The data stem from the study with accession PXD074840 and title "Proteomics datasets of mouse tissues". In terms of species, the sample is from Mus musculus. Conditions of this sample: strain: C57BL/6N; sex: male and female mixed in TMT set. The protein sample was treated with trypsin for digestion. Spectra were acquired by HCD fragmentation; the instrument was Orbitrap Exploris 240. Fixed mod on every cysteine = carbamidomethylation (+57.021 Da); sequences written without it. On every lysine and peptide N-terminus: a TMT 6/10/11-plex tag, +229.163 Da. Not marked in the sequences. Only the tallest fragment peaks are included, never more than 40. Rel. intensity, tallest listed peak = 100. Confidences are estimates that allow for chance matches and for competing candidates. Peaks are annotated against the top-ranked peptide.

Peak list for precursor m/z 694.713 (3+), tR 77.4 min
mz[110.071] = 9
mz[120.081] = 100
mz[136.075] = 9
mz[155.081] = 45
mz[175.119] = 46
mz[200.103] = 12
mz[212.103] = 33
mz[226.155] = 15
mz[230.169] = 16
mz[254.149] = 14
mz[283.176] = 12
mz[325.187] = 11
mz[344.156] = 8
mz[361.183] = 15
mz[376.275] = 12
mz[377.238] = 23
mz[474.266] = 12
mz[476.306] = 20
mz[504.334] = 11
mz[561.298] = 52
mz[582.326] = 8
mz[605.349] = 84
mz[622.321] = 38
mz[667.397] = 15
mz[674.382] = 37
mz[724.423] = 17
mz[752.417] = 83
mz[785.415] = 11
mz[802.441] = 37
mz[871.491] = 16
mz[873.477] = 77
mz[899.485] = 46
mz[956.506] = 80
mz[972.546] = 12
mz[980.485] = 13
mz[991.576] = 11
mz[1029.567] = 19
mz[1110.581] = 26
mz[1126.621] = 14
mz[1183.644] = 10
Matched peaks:
ion	m/z
y_1+ +R	175.119
y_3+ +AD	361.183
y_4+ +I	474.266
y_5+ +S	561.298
y_6+ +L	674.382
y_7+ +Q	802.441
y_8+ +A	873.477
y_9+ +V	972.546
y_10+ +G	1029.567
y_11+ +P	1126.621
y_12+ +G	1183.644
b_1+ +F	377.238
b_2+ +V	476.306
b_3+ +E	605.349
b_4+ +F	752.417
b_5+ +F	899.485
b_6+ +G	956.506
b_8+ +PG	1110.581
y_3-NH3+	344.156
y_7-NH3+	785.415
a_4+	724.423
a_5+	871.491
int GP	155.081
int AQ	200.103
int GPG	212.103
int PGV	254.149
int PGVA	325.187
Imm-F	120.081
tag ion	230.169
Candidate: FVEFFGPGVAQLSIADR (confidence 0.99)
Mods: only the fixed ones; Elemental formula: C95[13C]4H149N22[15N]O26; Monoisotopic mass: 2081.1149 Da; Explained intensity: 86%; Cleavages seen: 15 of 16; Source protein: Cytoplasmic aconitate hydratase (Aco1, P28271); Residues: 277-293; Protein's organism: Mus musculus; Measured neutral mass: 2081.117 Da; Stretches of unproven order: A15-D16